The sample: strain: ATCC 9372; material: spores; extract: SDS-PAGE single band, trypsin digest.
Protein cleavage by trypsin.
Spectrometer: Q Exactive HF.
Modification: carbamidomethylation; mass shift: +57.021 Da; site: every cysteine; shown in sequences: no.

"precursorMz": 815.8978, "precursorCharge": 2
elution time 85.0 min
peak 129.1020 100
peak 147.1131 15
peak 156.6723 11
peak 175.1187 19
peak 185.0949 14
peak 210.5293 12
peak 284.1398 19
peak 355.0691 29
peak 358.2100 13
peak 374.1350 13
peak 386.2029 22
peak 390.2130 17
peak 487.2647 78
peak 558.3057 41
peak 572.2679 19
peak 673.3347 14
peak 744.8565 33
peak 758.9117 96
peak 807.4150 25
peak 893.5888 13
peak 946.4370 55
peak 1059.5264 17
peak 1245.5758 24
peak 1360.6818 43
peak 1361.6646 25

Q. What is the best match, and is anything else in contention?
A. AAKDGEISWDAPWGK 99%

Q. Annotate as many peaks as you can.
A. 129.1020 y1-H2O+ | 487.2647 y4+ | 946.4370 y8+ | 558.3057 y5+ | 744.8565 y13++ | 1245.5758 y11+ | 386.2029 b4+ | 284.1398 PW internal | 572.2679 b6+ | 390.2130 y3+ | 1059.5264 y9+ | 147.1131 y1+ | 673.3347 y6+ | 358.2100 a4+

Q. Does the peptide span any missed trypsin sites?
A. Yes; the enzyme missed 1, after K3.

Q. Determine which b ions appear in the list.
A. b4 and b6.